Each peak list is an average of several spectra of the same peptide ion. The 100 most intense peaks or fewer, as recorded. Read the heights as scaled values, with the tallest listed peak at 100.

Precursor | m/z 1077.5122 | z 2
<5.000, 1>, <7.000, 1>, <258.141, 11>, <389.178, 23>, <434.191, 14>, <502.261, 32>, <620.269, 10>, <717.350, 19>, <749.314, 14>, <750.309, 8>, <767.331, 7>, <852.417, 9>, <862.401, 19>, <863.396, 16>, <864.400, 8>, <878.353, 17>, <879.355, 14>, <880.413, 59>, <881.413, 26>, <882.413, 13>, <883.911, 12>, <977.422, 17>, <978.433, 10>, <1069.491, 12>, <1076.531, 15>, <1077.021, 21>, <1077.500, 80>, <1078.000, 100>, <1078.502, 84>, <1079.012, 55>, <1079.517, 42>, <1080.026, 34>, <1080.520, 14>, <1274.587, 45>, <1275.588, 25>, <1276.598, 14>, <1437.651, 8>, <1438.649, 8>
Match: GSIMISQYPSLVEEWSN[+0.9840]GR
P(correct): 0.99
Competing matches: none close
PTMs: deamidation on N17 | Calculated mass: 2153.0099 Da | Intensity explained: 83% | Bonds covered: 10 of 18
Assigned peaks:
- b3, 258.141
- b4, 389.178
- y4, 434.191
- b5, 502.261
- y5, 620.269
- b7, 717.350
- y6, 749.314
- y6 M+1, 750.309
- a8, 852.417
- b8-H2O, 862.401
- b8-H2O M+1, 863.396
- b8-H2O M+2, 864.400
- y7, 878.353
- y7 M+1, 879.355
- b8, 880.413
- b8 M+1, 881.413
- b8 M+2, 882.413
- y8, 977.422
- y8 M+1, 978.433
- precursor²⁺, 1077.500
- precursor²⁺ M+1, 1078.000
- precursor²⁺ M+2, 1078.502
- precursor²⁺ M+3, 1079.012
- y11, 1274.587
- y11 M+1, 1275.588
- y11 M+2, 1276.598
- y12, 1437.651
- y12 M+1, 1438.649

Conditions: The biological source of the sample is Zea mays. Note that fragmentation was by CID.